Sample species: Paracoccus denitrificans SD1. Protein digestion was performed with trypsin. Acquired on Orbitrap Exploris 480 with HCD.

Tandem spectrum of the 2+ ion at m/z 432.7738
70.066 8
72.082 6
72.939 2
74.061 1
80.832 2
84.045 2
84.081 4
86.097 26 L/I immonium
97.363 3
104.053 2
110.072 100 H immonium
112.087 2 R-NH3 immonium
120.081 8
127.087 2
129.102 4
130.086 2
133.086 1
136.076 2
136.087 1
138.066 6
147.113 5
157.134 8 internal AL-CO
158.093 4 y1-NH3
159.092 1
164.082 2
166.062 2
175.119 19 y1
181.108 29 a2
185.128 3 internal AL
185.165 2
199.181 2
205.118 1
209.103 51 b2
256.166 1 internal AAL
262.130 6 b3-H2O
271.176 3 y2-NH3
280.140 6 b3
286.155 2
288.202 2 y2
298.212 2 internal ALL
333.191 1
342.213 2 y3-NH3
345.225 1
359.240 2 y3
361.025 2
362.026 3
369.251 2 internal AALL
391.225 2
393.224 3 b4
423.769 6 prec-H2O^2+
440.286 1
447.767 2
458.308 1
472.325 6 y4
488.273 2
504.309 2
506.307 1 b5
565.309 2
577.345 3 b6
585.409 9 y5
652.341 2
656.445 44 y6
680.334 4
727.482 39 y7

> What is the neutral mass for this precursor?
Result 863.533 Da; calc: (m/z − 1.00728) × 2.

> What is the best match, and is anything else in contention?
HAALLALR
P(correct): 99%
Competing matches: nothing close

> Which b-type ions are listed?
b2, b3, b4, b5 and b6.

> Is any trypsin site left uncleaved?
No, none.